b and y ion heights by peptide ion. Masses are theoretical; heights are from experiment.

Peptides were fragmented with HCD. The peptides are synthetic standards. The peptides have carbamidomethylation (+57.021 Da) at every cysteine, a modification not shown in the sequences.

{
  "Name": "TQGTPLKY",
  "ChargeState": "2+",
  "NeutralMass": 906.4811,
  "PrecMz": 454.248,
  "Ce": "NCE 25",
  "mz": [182.081,230.114,260.660,287.135,310.176,311.184,363.711,388.183,403.724,423.260,520.313,598.320,621.361,678.382,726.414,806.441],
  "intensity": [20.0,67.0,2.0,7.0,23.0,2.0,2.0,10.0,8.0,2.0,40.0,9.0,7.0,100.0,5.0,4.0],
  "ann": ["y1","b2","y4^2","b3","y2","y5^2","b7^2","b4","y7^2","y3","y4","b6","y5","y6","b7","y7"]
}

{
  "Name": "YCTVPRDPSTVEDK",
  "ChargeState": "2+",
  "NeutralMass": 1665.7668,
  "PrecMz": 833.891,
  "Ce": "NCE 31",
  "mz": [147.113,262.140,324.101,391.182,425.149,490.251,524.217,572.286,589.269,591.298,621.820,672.344,678.330,752.359,760.838,775.383,777.371,890.410,892.398,1046.511,1076.483,1143.564,1177.531,1242.632,1276.599,1343.680,1405.642,1520.669],
  "intensity": [27.0,64.0,29.0,27.0,27.0,12.0,4.0,9.0,4.0,6.0,1.0,12.0,2.0,19.0,3.0,81.0,4.0,4.0,100.0,2.0,7.0,60.0,18.0,8.0,26.0,17.0,41.0,27.0],
  "ann": ["y1","y2","b2","y3","b3","y4","b4","y10^2","b10^2","y5","y11^2","y12^2","y6","y13^2","b13^2","y7","b6","y8","b7","y9","b9","y10","b10","y11","b11","y12","b12","b13"]
}

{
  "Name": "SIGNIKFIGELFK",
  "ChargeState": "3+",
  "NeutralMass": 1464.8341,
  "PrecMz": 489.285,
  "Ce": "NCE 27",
  "mz": [147.113,201.123,258.145,294.181,307.187,353.710,407.265,491.292,536.308,593.329,604.856,613.367,633.366,689.908,706.413,760.435,853.482,873.519],
  "intensity": [10.0,35.0,8.0,15.0,2.0,3.0,11.0,4.0,6.0,100.0,15.0,4.0,71.0,3.0,35.0,21.0,58.0,1.0],
  "ann": ["y1","b2","b3","y2","b6^2","y6^2","y3","y8^2","y4","y5","y10^2","b6","y11^2","y12^2","y6","b7","y7","b8"]
}

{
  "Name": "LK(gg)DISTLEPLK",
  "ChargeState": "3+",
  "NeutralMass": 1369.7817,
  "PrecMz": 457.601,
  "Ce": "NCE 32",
  "mz": [147.113,179.128,236.132,260.197,300.192,336.190,350.716,356.229,357.250,443.256,471.256,486.292,584.340,599.376,629.356,671.372,700.424,772.420,787.456,885.504,1015.567],
  "intensity": [29.0,3.0,3.0,17.0,2.0,1.0,2.0,8.0,100.0,7.0,37.0,26.0,18.0,30.0,1.0,6.0,29.0,12.0,18.0,1.0,1.0],
  "ann": ["y1","y3^2","b3^2","y2","y5^2","b5^2","y6^2","b2","y3","b7^2","b3","y4","b4","y5","y10^2","b5","y6","b6","y7","b7","y9"]
}

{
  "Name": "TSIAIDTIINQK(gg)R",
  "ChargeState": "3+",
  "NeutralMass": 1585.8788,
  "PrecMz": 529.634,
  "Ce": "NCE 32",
  "mz": [175.119,189.087,302.171,373.208,386.725,417.257,486.292,493.791,545.315,551.304,601.319,607.846,659.358,699.907,702.367,772.442,885.526,986.574,1101.601,1214.685,1285.722],
  "intensity": [9.0,25.0,8.0,12.0,5.0,14.0,6.0,2.0,21.0,7.0,4.0,4.0,98.0,2.0,8.0,100.0,19.0,16.0,31.0,5.0,3.0],
  "ann": ["y1","b2","b3","b4","y5^2","y2","b5","y7^2","y3","y8^2","b6","y9^2","y4","y11^2","b7","y5","y6","y7","y8","y9","y10"]
}

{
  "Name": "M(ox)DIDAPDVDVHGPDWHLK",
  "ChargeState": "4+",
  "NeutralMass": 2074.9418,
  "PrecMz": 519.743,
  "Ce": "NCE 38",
  "mz": [147.113,260.197,263.070,376.154,397.256,426.722,491.181,495.251,505.584,544.785,562.218,583.335,602.299,651.833,698.362,709.347,795.415,852.436,989.495],
  "intensity": [42.0,40.0,99.0,79.0,39.0,5.0,86.0,68.0,4.0,15.0,37.0,52.0,15.0,15.0,4.0,20.0,32.0,100.0,33.0],
  "ann": ["y1","y2","b2","b3","y3","y7^2","b4","y8^2","y13^3","y9^2","b5","y4","y10^2","y11^2","y5","y12^2","y6","y7","y8"]
}

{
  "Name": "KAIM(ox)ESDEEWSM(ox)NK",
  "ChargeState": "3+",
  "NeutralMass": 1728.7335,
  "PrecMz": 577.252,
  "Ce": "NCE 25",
  "mz": [147.113,200.139,261.156,295.154,313.223,338.670,341.155,396.184,405.676,408.191,460.259,460.705,495.223,525.226,589.301,618.266,676.333,681.302,791.360,810.345,920.403,939.388,1049.446,1054.415],
  "intensity": [4.0,1.0,8.0,5.0,16.0,4.0,29.0,6.0,2.0,14.0,12.0,8.0,82.0,6.0,19.0,6.0,14.0,100.0,41.0,29.0,49.0,5.0,64.0,5.0],
  "ann": ["y1","b2","y2","b5^2","b3","b6^2","y5^2","b7^2","y6^2","y3","b4","b8^2","y4","b9^2","b5","b10^2","b6","y5","b7","y6","b8","y7","b9","y8"]
}

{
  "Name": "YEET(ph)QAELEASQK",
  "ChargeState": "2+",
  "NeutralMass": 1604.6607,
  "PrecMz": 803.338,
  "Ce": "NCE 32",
  "mz": [147.113,275.171,293.113,362.203,422.156,433.241,562.283,675.367,804.410,875.447,1003.505],
  "intensity": [19.0,14.0,100.0,48.0,22.0,57.0,52.0,46.0,82.0,99.0,31.0],
  "ann": ["y1","y2","b2","y3","b3","y4","y5","y6","y7","y8","y9"]
}

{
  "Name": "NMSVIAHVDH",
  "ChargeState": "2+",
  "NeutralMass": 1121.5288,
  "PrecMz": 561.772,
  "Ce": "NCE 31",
  "mz": [156.077,246.091,271.104,333.123,346.180,370.172,377.189,395.714,432.191,439.230,504.750,507.231,578.268,616.312,691.352,790.421,877.453,967.467],
  "intensity": [100.0,16.0,5.0,4.0,2.0,5.0,1.0,1.0,2.0,5.0,3.0,9.0,14.0,5.0,16.0,9.0,21.0,2.0],
  "ann": ["y1","b2","y2","b3","y6^2","y3","b7^2","y7^2","b4","y8^2","y9^2","y4","y5","b6","y6","y7","y8","b9"]
}

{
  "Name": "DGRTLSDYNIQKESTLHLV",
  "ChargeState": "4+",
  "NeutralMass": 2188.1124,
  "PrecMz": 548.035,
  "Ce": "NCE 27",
  "mz": [118.086,215.606,231.170,272.148,291.684,315.664,329.157,352.201,368.229,373.177,389.896,427.910,430.204,454.709,463.769,481.313,482.265,511.731,527.798,543.289,549.618,568.273,582.361,584.340,630.321,641.362,669.393,692.036,722.893,745.348,760.871,780.407,798.436,823.923,908.411,926.531,1022.454,1054.589],
  "intensity": [10.0,2.0,12.0,8.0,3.0,15.0,4.0,3.0,22.0,21.0,4.0,4.0,24.0,7.0,11.0,11.0,8.0,8.0,30.0,46.0,4.0,7.0,13.0,52.0,28.0,90.0,18.0,4.0,37.0,100.0,5.0,38.0,13.0,37.0,21.0,12.0,21.0,5.0],
  "ann": ["y1","b4^2","y2","b5^2","y5^2","b6^2","b3","y9^3","y3","b7^2","y10^3","y11^3","b4","b8^2","y8^2","y4","y12^3","b9^2","y9^2","b5","y14^3","b10^2","y5","y10^2","b6","y11^2","y6","y18^3","y12^2","b7","b13^2","y13^2","y7","y14^2","b8","y8","b9","y9"]
}